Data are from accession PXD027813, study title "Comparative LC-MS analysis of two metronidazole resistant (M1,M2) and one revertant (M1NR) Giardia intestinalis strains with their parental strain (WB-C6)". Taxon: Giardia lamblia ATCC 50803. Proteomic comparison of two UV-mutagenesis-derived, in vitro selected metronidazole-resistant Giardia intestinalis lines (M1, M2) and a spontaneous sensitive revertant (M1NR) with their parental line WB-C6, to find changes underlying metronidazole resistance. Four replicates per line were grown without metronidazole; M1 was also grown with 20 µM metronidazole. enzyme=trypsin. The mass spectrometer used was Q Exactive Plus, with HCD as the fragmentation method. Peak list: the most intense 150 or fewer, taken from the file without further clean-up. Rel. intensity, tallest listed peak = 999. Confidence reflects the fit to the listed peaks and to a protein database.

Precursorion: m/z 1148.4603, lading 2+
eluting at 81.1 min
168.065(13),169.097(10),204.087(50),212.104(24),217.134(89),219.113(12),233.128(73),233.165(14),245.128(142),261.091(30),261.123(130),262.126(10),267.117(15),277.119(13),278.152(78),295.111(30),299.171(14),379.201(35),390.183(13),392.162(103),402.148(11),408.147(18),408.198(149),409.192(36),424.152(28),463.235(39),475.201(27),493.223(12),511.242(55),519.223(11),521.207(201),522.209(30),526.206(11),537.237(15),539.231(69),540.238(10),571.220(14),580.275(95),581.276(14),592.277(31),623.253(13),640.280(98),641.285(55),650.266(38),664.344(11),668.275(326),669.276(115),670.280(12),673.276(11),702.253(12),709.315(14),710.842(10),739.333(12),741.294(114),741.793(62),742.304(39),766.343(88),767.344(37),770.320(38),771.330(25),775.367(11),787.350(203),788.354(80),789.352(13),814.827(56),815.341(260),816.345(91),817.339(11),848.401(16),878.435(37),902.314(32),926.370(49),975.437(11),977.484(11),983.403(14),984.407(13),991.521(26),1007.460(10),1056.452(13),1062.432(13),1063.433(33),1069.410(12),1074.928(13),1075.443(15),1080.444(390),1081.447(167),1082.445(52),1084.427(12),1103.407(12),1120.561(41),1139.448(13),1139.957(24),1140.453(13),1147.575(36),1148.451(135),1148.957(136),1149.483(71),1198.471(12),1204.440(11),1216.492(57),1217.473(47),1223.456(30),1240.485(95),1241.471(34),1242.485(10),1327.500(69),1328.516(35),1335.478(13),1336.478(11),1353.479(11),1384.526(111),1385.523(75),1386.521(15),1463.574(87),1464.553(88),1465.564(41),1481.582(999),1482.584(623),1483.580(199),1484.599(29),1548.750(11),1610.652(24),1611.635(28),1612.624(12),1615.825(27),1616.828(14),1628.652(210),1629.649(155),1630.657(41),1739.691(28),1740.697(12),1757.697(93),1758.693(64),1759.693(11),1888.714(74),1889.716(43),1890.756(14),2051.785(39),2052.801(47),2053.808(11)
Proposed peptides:
* FPYMEFPGSC[Carbamidomethyl]PGC[Carbamidomethyl]GESNTMK | 99%
Theoretical neutral mass: 2294.9105 Da
Mass error: -1.9 ppm
Share of listed intensity explained: 80%
Bonds covered: 17 of 19
Protein match: pyruvate dehydrogenase (NADP(+)) (GL50803_00114609, E2RTZ1)
Protein's organism: Giardia intestinalis
Precursor neutral mass: 2294.906 Da
Residues the ladder does not order: S16-N17, M19-K20
Assigned peaks: 278.152 is y2 | 379.201 is y3 | 580.275 is y5 | 709.315 is y6 | 766.343 is y7 | 926.370 is y8 | 983.403 is y9 | 1080.444 is y10 | 1240.485 is y11 | 1327.500 is y12 | 1384.526 is y13 | 1481.582 is y14 | 741.294 is y14²⁺ | 1628.652 is y15 | 814.827 is y15²⁺ | 1757.697 is y16 | 1888.714 is y17 | 2051.785 is y18 | 1074.928 is y19²⁺ | 245.128 is b2 | 539.231 is b4 | 668.275 is b5 | 815.341 is b6 | 1056.452 is b9 | 1216.492 is b10 | 261.123 is y2-NH3 | 1062.432 is y10-H2O | 1223.456 is y11-NH3 | 1463.574 is y14-H2O | 1464.553 is y14-NH3 | 1610.652 is y15-H2O | 1611.635 is y15-NH3 | 1739.691 is y16-H2O | 390.183 is b3-H2O | 650.266 is b5-H2O | 1198.471 is b10-H2O | 217.134 is a2 | 640.280 is a5 | 787.350 is a6 | 1139.448 is precursor-H2O²⁺ | 1139.957 is precursor-NH3²⁺ | 261.091 is internal ME | 267.117 is internal YM-CO | 277.119 is internal EF | 295.111 is internal YM | 392.162 is internal PYM | 424.152 is internal YME | 521.207 is internal PYME | 571.220 is internal YMEF | 262.126 is y2-NH3 isotope | 522.209 is internal PYME isotope | 540.238 is b4 isotope | 581.276 is y5 isotope | 641.285 is a5 isotope | 669.276 is b5 isotope | 670.280 is b5 2nd isotope | 741.793 is y14²⁺ isotope | 767.344 is y7 isotope | 788.354 is a6 isotope | 789.352 is a6 2nd isotope | 816.345 is b6 isotope | 984.407 is y9 isotope | 1081.447 is y10 isotope | 1082.445 is y10 2nd isotope | 1140.453 is precursor-NH3²⁺ isotope | 1385.523 is y13 isotope | 1386.521 is y13 2nd isotope | 1465.564 is y14-NH3 isotope | 1482.584 is y14 isotope | 1483.580 is y14 2nd isotope | 1629.649 is y15 isotope | 1630.657 is y15 2nd isotope | 1740.697 is y16-H2O isotope | 1758.693 is y16 isotope | 1759.693 is y16 2nd isotope | 1889.716 is y17 isotope | 2052.801 is y18 isotope | 2053.808 is y18 2nd isotope